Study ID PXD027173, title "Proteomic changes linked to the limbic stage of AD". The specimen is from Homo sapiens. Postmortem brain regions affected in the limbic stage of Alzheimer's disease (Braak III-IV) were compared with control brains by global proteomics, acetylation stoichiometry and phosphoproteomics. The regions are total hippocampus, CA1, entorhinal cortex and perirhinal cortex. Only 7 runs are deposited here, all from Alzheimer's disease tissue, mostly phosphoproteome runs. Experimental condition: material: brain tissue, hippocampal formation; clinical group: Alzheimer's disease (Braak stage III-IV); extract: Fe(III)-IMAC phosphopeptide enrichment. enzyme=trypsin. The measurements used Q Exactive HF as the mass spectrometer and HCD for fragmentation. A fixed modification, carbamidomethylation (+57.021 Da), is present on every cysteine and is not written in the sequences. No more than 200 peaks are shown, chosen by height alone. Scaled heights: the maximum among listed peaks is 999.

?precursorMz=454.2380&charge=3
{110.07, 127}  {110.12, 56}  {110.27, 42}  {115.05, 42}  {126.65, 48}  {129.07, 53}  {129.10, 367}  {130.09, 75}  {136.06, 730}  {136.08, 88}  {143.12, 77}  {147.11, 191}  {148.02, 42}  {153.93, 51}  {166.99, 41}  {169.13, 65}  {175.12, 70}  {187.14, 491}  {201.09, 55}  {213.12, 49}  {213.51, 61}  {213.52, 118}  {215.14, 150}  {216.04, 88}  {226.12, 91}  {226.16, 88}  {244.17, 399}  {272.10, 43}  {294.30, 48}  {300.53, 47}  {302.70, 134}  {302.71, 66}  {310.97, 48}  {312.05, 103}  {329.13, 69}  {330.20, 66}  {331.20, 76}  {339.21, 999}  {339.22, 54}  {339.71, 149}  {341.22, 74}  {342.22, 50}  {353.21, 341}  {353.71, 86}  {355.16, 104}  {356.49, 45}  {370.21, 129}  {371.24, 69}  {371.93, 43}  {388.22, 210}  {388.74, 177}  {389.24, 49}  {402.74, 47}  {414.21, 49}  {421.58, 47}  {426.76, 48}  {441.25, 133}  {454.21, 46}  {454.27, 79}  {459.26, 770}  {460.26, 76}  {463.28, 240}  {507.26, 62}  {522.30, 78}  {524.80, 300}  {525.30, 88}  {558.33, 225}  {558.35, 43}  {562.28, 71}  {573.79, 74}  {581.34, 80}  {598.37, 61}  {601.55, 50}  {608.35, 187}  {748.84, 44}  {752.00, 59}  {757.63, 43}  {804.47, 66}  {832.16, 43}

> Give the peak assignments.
{"147.11": "y1", "244.17": "y2", "331.20": "y3", "388.22": "y4", "459.26": "y5", "558.33": "y6", "573.79": "y11 2+", "215.14": "b2", "371.24": "b3", "129.10": "y1-H2O", "130.09": "y1-NH3", "226.16": "y2-H2O", "370.21": "y4-H2O", "441.25": "y5-H2O", "524.80": "y11-H3PO4 2+", "581.34": "y12-H3PO4 2+", "522.30": "b5-NH3", "608.35": "b6-H3PO4", "353.21": "b7-H3PO4 2+", "804.47": "b8-H3PO4", "402.74": "b8-H3PO4 2+", "187.14": "a2", "421.58": "p-H3PO4 3+", "129.07": "internal AG", "353.71": "b7-H3PO4 2+ 13C", "460.26": "y5 13C", "525.30": "y11-H3PO4 2+ 13C"}

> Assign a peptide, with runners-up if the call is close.
TIRPAS(+79.97)PVAGSPK
Estimated confidence: 99%

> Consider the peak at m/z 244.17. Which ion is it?
The peak at m/z 244.17 comes from y2, that is, the last 2 residues (PK), charge 1+.

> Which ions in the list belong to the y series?
y1, y2, y3, y4, y5, y6 and y11.

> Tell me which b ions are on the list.
b2 and b3.